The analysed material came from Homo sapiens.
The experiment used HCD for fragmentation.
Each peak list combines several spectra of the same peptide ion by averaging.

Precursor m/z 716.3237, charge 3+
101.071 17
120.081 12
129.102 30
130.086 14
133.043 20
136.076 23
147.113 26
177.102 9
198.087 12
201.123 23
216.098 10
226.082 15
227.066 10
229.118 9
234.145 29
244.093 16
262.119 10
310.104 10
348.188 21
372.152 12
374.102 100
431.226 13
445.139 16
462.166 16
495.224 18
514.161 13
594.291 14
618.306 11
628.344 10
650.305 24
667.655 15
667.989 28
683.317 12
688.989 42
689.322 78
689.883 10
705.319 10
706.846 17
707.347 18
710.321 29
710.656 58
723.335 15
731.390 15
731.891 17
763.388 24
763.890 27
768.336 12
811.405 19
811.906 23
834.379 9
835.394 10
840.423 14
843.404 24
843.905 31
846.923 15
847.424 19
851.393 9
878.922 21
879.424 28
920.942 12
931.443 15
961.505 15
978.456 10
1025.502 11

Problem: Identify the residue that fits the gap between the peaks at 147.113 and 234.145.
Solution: The gap comes to 87.032. The residue that fits is serine (S), residue mass 87.032.

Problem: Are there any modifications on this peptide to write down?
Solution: Yes (oxidation on M3, carbamidomethylation on C5 and oxidation on M14).

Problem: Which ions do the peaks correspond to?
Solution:
374.102,b3-NH3
710.656,parent-NH3³⁺
843.905,y13²⁺+i
129.102,y1-H2O
710.321,parent-H2O³⁺
234.145,y2
879.424,y14²⁺+i
763.890,y12²⁺+i
147.113,y1
843.404,y13²⁺
650.305,y10²⁺
763.388,y12²⁺
811.906,y13-CH4SO²⁺+i
136.076,imm. Y
201.123,int. EV-CO
348.188,y3
878.922,y14²⁺
133.043,imm. C(cam)
811.405,y13-CH4SO²⁺
847.424,y14-CH4SO²⁺+i
707.347,y11²⁺+i
495.224,y4
101.071,a1
706.846,y11²⁺
731.891,y12-CH4SO²⁺+i
462.166,b4
445.139,b4-NH3
244.093,b2
226.082,b2-H2O
731.390,y12-CH4SO²⁺
846.923,y14-CH4SO²⁺
723.335,y6
130.086,y1-NH3
594.291,y5
431.226,y4-CH4SO
768.336,b12-H2O²⁺
618.306,y10-CH4SO²⁺
216.098,a2
227.066,b2-NH3
705.319,y6-H2O
851.393,y7
229.118,int. EV

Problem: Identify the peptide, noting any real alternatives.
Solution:
#1 QDM(+15.99)AC(+57.02)LIREYQEVM(+15.99)NSK - 99%

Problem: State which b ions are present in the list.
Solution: b2 and b4.